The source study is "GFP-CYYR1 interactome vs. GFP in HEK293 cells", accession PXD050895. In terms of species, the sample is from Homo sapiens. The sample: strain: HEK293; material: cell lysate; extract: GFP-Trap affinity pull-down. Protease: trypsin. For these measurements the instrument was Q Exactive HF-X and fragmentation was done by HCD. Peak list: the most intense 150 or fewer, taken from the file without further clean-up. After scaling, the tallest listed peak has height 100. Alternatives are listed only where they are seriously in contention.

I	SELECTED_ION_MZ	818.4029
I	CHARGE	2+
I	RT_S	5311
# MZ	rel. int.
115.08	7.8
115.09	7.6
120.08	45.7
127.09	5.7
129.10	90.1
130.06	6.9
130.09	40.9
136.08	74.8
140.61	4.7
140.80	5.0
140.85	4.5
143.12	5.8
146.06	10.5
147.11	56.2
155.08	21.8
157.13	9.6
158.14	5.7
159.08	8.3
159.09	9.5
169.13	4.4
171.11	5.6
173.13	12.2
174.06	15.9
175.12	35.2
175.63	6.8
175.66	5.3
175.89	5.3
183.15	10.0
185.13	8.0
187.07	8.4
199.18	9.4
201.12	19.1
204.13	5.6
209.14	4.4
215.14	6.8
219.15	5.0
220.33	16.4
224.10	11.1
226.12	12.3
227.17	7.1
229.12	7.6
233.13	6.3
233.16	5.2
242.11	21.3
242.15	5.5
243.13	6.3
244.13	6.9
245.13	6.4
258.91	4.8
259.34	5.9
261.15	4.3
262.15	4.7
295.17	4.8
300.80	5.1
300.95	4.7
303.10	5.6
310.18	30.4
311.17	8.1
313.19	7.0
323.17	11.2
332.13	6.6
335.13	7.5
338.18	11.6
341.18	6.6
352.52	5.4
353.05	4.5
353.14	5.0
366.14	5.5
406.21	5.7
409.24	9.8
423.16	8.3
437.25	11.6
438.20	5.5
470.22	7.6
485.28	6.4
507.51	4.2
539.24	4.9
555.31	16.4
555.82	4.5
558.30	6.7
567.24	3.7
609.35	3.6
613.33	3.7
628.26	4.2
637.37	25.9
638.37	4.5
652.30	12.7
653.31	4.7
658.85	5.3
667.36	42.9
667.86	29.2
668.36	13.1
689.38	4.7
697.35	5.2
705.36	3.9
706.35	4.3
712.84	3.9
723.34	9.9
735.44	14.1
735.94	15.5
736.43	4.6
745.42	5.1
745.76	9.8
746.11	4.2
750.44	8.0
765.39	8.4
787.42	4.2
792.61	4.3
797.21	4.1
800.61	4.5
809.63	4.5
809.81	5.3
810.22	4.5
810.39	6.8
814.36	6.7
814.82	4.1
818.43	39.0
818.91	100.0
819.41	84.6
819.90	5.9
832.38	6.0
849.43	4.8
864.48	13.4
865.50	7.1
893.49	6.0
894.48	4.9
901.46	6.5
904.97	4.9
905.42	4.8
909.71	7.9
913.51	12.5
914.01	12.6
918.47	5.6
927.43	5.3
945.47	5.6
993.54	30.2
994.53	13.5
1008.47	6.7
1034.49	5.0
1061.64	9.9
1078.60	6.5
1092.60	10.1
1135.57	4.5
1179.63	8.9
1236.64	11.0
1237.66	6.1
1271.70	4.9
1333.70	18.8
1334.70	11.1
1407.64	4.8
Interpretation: (+42.01)-MEPGSVENLSIVYR
ID confidence: almost certain, 99%
Theoretical neutral mass: 1634.7974 Da; Precursor error: -3.8 ppm; Share of listed intensity explained: 26%; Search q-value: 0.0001; Neutral mass: 1634.791 Da
Peak labels: 136.08 = Y immonium; 667.36 = y12++; 175.12 = y1; 993.54 = y8; 667.86 = y12++ isotope; 637.37 = y5; 242.11 = int PGS; 1333.70 = y12; 174.06 = b1; 864.48 = y7; 226.12 = int GSV-H2O; 437.25 = y3; 338.18 = y2; 1334.70 = y12 isotope; 224.10 = int PGS-H2O; 1236.64 = y11; 146.06 = a1; 1092.60 = y9; 1179.63 = y10; 750.44 = y6; 470.22 = int PGSVE; 244.13 = int GSV; 341.18 = int PGSV; 303.10 = b2; 658.85 = y12-NH3++; 638.37 = y5 isotope